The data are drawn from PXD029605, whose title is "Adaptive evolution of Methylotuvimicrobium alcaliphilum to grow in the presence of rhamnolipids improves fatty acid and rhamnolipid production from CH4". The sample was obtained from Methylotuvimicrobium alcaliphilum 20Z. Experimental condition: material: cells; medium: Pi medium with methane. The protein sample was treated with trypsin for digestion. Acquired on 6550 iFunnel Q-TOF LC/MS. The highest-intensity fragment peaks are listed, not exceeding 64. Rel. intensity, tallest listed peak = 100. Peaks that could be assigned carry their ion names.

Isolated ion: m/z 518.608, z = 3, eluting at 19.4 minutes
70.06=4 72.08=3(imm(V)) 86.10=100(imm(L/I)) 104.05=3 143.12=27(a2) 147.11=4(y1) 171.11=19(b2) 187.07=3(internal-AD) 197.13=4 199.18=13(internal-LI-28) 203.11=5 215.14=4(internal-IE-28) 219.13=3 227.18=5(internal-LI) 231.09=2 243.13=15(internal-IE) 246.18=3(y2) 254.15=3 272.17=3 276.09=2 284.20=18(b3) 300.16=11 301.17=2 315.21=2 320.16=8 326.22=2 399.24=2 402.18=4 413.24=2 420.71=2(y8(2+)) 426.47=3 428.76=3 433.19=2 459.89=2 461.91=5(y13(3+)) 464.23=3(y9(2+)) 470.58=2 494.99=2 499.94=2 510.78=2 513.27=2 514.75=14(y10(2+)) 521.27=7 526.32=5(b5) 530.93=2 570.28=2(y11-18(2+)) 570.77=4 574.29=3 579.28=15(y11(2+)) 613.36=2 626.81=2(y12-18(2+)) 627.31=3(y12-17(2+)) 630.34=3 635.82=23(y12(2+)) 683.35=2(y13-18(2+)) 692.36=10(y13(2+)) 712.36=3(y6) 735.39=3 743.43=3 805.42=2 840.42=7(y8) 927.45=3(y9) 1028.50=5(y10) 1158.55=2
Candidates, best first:
- GLIIETSGADDHVVK: confident, 99%
Modified residues: none | Molecular formula: C67H112N18O24 | Explained intensity: 74% | Backbone bonds with an ion: 9 of 14 | Organism: Methylotuvimicrobium alcaliphilum | Precursor neutral mass: 1552.802 Da | Order taken from the database: G1-L2, G8-A9, D10-V13